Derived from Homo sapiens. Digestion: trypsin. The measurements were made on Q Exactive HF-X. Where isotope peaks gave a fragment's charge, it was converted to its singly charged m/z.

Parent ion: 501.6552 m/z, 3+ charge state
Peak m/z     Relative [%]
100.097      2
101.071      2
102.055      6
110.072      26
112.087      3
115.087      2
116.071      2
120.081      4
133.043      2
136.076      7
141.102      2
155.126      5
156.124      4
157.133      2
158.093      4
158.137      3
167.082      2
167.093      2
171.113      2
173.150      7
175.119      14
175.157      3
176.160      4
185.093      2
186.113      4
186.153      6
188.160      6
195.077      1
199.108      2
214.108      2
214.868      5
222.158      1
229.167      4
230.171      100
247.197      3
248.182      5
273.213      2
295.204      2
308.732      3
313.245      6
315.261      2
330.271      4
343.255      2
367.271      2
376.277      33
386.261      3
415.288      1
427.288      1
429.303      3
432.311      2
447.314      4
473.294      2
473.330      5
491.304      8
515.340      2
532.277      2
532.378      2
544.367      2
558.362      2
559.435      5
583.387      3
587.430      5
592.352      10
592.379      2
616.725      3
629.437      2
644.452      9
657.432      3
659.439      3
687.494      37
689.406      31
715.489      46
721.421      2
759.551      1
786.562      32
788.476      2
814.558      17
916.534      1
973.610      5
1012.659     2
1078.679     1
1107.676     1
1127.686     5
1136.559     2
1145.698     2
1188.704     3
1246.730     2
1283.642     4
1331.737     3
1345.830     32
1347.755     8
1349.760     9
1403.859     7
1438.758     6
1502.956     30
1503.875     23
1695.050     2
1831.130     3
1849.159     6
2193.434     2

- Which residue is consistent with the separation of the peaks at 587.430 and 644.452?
  The gap amounts to 57.022; the matching residue is glycine (G) at residue mass 57.021.

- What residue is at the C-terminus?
  Lysine, symbol K.

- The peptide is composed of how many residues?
  Peptide length = 8 residues.

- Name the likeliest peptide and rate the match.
  1) (+229.16)-K(+229.16)GAVPTDK(+229.16), probability 0.99

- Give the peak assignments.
  230.171	tag ion
376.277	y1+
473.294	y2-H2O+
491.304	y2+
559.435	a1+
587.430	b1+
592.352	y3+
644.452	b2+
687.494	a3+
689.406	y4+
715.489	b3+
786.562	a4+
788.476	y5+
814.558	b4+
916.534	y7+
1012.659	b6+
1127.686	b7+
1502.956	precursor+

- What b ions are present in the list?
  b1, b2, b3, b4, b6 and b7.

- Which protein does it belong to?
  tRNA methyltransferase 10 homolog A (TRMT10A, Q8TBZ6), residues 276 to 283.

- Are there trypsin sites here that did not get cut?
  Missed after K1; count 1.